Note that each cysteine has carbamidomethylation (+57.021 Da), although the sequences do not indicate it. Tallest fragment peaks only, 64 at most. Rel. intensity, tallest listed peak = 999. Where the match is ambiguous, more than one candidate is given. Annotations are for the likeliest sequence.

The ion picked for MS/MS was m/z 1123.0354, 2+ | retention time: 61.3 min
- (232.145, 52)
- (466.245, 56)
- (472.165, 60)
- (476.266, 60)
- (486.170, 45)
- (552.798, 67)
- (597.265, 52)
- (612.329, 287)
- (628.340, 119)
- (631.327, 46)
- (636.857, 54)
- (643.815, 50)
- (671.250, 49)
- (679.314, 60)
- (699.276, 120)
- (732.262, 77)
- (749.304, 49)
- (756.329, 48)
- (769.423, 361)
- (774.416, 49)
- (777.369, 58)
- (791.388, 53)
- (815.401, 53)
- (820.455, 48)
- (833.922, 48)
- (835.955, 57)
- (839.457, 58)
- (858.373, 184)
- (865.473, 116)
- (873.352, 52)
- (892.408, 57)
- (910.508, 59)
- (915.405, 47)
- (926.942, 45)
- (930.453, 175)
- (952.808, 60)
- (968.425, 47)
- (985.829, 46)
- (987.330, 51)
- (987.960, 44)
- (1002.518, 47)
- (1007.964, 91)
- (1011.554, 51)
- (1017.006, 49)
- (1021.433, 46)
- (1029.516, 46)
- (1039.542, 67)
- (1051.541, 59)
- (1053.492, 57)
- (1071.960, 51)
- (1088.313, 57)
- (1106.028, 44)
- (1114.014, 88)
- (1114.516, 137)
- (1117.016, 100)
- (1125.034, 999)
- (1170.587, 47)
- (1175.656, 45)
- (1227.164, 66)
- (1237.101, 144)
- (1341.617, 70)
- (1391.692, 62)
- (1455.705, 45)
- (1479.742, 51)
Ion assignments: 612.329 -> y6, 839.457 -> y8 +NL, 910.508 -> y9 +A, 1039.542 -> y10 +E, 1170.587 -> y11 +M, 987.960 -> y18++, 1007.964 -> y19-NH3++, 1114.014 -> prec-H2O++, 1114.516 -> prec-NH3++
Potential peptides:
1. NVGNNSFNDIMEANLPSPSPK [moderate]
Measured neutral mass: 2244.056 Da

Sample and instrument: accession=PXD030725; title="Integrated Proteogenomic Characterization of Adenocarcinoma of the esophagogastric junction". The sample was taken from Homo sapiens. Recorded for this sample: material: esophagogastric junction tissue. The proteins were cleaved with trypsin. Analysis was carried out on autoflex.